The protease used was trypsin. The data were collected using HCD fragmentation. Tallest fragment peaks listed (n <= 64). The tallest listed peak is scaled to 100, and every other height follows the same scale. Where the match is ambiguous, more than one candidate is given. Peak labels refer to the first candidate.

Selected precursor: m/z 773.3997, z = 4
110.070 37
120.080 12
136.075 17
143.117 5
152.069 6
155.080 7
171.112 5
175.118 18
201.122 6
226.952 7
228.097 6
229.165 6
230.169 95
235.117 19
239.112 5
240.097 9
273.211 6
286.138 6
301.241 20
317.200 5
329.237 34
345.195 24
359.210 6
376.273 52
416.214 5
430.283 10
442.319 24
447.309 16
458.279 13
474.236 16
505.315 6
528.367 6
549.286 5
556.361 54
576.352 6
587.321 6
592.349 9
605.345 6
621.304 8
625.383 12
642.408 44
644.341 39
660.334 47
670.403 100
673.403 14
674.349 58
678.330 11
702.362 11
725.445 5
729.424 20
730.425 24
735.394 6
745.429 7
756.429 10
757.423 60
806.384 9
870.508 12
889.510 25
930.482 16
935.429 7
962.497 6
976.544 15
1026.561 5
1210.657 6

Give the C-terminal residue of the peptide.
Lysine, written K.

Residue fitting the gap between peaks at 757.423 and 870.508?
The distance between the peaks is 113.085, which fits the residue mass of leucine or isoleucine (L/I), 113.084.

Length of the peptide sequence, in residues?
It contains 25 residues.

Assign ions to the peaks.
[(376.273, "y1"), (505.315, "y2"), (592.349, "y3"), (889.510, "y6"), (976.544, "y7"), (1210.657, "y9"), (359.210, "b1"), (474.236, "b2"), (587.321, "b3"), (644.341, "b4"), (757.423, "b5"), (870.508, "b6"), (1026.561, "b8-H2O"), (729.424, "a5"), (286.138, "int(DIG)"), (110.070, "imm H"), (136.075, "imm Y"), (230.169, "cleaved tag")]

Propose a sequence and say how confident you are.
[+229.1629]-EDIGLLSSAVDATSEYPHSPSLSEK[+229.1629]
P(correct): 99%

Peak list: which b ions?
b1, b2, b3, b4, b5 and b6.

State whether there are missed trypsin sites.
Zero missed sites.

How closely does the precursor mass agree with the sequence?
By calculation the m/z is 773.4025, which means an error of -3.7 ppm.